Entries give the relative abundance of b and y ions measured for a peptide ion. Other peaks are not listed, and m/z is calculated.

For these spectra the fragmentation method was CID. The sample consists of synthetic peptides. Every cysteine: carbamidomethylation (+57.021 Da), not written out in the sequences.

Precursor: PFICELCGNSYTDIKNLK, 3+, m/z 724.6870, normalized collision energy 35
245.128 0.150 [b2+]
260.197 0.010 [y2+]
308.213 0.040 [y5++]
358.213 0.090 [b3+]
374.240 0.060 [y3+]
416.250 0.030 [y7++]
497.782 0.050 [y8++]
502.335 0.070 [y4+]
518.243 0.060 [b4+]
541.298 0.060 [y9++]
598.320 0.030 [y10++]
615.419 0.110 [y5+]
626.830 0.110 [y11++]
647.286 0.090 [b5+]
706.846 0.130 [y12++]
730.446 0.030 [y6+]
760.370 0.110 [b6+]
763.388 0.160 [y13++]
827.909 0.170 [y14++]
831.493 0.190 [y7+]
899.911 0.090 [b15++]
907.924 0.770 [y15++]
920.400 0.070 [b7+]
956.932 0.120 [b16++]
964.466 1.000 [y16++]
977.422 0.020 [b8+]
994.557 0.100 [y8+]
1013.474 0.030 [b17++]
1038.000 0.230 [y17++]
1081.589 0.060 [y9+]
1091.465 0.020 [b9+]
1178.497 0.040 [b10+]
1252.653 0.030 [y11+]
1412.684 0.020 [y12+]
1557.635 0.020 [b13+]

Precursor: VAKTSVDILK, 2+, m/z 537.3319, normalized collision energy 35
171.113 0.020 [b2+]
260.197 0.050 [y2+]
299.208 0.080 [b3+]
337.708 0.020 [y6++]
373.281 0.230 [y3+]
388.232 0.010 [y7++]
400.255 0.140 [b4+]
407.737 0.020 [b8++]
452.279 1.000 [y8++]
464.279 0.040 [b9++]
487.287 0.040 [b5+]
488.308 0.560 [y4+]
586.356 0.030 [b6+]
587.376 0.070 [y5+]
674.408 0.320 [y6+]
701.383 0.160 [b7+]
775.456 0.850 [y7+]
814.467 0.080 [b8+]
903.551 0.160 [y8+]
927.551 0.100 [b9+]
974.588 0.030 [y9+]

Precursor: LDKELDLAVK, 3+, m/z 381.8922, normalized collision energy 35
147.113 0.040 [y1+]
215.655 0.040 [y4++]
229.118 0.080 [b2+]
243.632 0.020 [b4++]
246.181 0.060 [y2+]
273.168 0.010 [y5++]
300.174 0.040 [b5++]
317.218 0.240 [y3+]
357.213 0.160 [b3+]
414.229 0.050 [b7++]
430.302 0.190 [y4+]
449.748 0.050 [b8++]
458.279 0.340 [y8++]
486.256 0.040 [b4+]
515.793 1.000 [y9++]
545.329 0.100 [y5+]
599.340 0.030 [b5+]
658.413 0.010 [y6+]
714.367 0.090 [b6+]
787.456 0.030 [y7+]
898.488 0.020 [b8+]

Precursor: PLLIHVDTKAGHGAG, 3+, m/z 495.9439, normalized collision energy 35
199.593 0.010 [y5++]
204.098 0.010 [y3+]
211.144 0.110 [b2+]
287.689 0.080 [b5++]
299.159 0.010 [y7++]
324.228 0.080 [b3+]
337.223 0.050 [b6++]
341.157 0.050 [y4+]
349.683 0.340 [y8++]
394.737 0.110 [b7++]
398.178 0.030 [y5+]
407.196 0.040 [y9++]
437.312 0.050 [b4+]
445.261 0.040 [b8++]
456.730 0.130 [y10++]
469.215 0.140 [y6+]
509.308 0.020 [b9++]
525.260 0.270 [y11++]
544.827 0.030 [b10++]
573.338 0.050 [b11++]
574.371 0.140 [b5+]
581.802 0.160 [y12++]
597.310 0.030 [y7+]
638.344 1.000 [y13++]
641.867 0.170 [b12++]
670.378 0.040 [b13++]
673.440 0.030 [b6+]
694.886 0.360 [y14++]
698.358 0.080 [y8+]
705.896 0.020 [b14++]
788.466 0.230 [b7+]
813.385 0.110 [y9+]
912.453 0.060 [y10+]